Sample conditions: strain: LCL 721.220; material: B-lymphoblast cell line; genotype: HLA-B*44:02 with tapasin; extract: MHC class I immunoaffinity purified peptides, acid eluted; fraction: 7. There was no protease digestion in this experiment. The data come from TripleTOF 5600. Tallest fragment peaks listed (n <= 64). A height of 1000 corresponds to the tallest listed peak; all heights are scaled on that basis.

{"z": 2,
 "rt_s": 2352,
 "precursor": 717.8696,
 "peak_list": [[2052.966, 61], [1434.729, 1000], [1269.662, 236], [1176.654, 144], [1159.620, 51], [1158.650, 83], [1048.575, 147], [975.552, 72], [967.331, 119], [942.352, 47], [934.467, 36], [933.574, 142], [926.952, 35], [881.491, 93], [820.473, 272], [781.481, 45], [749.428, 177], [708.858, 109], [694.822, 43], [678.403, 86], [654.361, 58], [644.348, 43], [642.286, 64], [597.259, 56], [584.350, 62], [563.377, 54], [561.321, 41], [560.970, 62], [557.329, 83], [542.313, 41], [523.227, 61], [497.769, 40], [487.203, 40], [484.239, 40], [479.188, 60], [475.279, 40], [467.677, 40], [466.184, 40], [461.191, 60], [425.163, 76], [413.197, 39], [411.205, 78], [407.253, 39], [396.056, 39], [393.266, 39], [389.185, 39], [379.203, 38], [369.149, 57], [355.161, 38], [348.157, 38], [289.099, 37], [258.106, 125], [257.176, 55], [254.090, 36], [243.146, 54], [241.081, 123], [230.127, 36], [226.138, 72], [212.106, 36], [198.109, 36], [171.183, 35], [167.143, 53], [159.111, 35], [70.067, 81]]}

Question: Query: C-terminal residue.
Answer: Phenylalanine, written F.

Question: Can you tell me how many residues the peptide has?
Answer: Its length is 12 residues.

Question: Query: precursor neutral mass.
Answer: 1433.725 Da, which is the difference m/z − 1.00728 multiplied by 2.

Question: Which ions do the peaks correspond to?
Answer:
* 563.377 = y4
* 678.403 = y5 +D
* 749.428 = y6 +A
* 820.473 = y7 +A
* 933.574 = y8 +L
* 1048.575 = y9 +D
* 1176.654 = y10 +Q
* 1269.662 = b11
* 1158.650 = y10-H2O
* 1159.620 = y10-NH3
* 644.348 = y11-H2O++
* 241.081 = b2-H2O
* 369.149 = b3-H2O
* 597.259 = b5-H2O
* 708.858 = prec-H2O++

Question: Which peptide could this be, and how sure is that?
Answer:
1. EEQDLAADRKLF, confident, 99%